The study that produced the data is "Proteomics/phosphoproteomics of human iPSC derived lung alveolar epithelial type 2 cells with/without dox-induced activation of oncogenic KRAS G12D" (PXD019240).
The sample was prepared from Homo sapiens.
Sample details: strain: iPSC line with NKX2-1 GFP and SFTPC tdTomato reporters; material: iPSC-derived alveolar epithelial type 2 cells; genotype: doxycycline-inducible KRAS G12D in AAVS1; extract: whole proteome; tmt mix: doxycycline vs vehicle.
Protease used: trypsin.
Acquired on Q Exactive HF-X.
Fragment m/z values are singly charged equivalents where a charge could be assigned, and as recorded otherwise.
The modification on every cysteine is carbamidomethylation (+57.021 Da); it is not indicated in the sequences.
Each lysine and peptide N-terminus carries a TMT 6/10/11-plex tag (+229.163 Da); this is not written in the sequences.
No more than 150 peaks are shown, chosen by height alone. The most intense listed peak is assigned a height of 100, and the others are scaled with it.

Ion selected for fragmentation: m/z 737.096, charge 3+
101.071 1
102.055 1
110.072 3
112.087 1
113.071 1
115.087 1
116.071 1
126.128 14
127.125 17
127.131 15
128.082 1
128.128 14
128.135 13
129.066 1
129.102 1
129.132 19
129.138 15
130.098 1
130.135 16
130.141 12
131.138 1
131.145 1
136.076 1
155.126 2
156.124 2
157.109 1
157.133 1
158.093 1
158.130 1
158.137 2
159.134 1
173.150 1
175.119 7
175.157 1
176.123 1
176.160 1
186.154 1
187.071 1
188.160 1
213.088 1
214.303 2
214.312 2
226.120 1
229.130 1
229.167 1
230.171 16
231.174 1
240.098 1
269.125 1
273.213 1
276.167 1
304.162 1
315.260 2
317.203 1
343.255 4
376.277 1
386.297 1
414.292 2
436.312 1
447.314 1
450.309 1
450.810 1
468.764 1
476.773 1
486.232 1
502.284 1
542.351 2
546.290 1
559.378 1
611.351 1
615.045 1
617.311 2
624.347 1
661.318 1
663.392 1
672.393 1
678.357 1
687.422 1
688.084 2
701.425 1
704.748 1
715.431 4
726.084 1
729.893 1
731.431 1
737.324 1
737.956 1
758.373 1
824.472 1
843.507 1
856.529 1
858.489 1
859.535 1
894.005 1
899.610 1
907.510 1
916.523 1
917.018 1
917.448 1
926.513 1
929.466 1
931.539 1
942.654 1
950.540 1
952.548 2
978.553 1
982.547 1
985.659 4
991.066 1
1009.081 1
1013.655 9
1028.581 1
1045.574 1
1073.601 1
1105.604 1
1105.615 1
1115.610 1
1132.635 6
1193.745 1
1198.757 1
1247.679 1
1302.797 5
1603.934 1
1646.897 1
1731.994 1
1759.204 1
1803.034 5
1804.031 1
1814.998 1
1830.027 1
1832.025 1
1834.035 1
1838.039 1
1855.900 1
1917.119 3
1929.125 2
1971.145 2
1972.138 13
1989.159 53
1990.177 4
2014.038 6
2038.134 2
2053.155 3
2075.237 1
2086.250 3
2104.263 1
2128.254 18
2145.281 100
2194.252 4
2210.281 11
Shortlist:
1. LAQKNPM[Oxidation]YQKER - 90%
Modifications: oxidation on M7 | Explained intensity: 41% | Bonds covered: 8 of 11 | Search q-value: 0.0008 | Protein: Splicing factor, proline- and glutamine-rich (SFPQ, P23246) | Organism: Homo sapiens | Stretches of unproven order: P6-M7, Y8-K10
Matched peaks: Imm-Q (101.07) | Imm-E (102.06) | Imm-R-NH3 (112.09) | reporter (126.13) | reporter (127.13) | reporter (127.13) | reporter (128.13) | reporter (128.14) | reporter (129.13) | reporter (129.14) | reporter (130.14) | reporter (130.14) | reporter (131.14) | reporter (131.15) | Imm-Y (136.08) | y1-H2O (157.11) | y1-NH3 (158.09) | y1 (175.12) | y1 M+1 (176.12) | cleaved tag (230.17) | cleaved tag M+1 (231.17) | y2 (304.16) | a1 (315.26) | b1 (343.26) | a2 (386.30) | b2 (414.29) | b4++ (450.31) | y5++ (476.77) | b3 (542.35) | b4 (899.61) | y5 (952.55) | a5 (985.66) | b11-H2O++ (1009.08) | b5 (1013.66) | y7-CH4SO (1132.64) | b7-CH4SO (1193.75) | y9-CH4SO (1603.93) | y10-CH4SO (1731.99) | y11-CH4SO (1803.03) | y11-CH4SO M+1 (1804.03)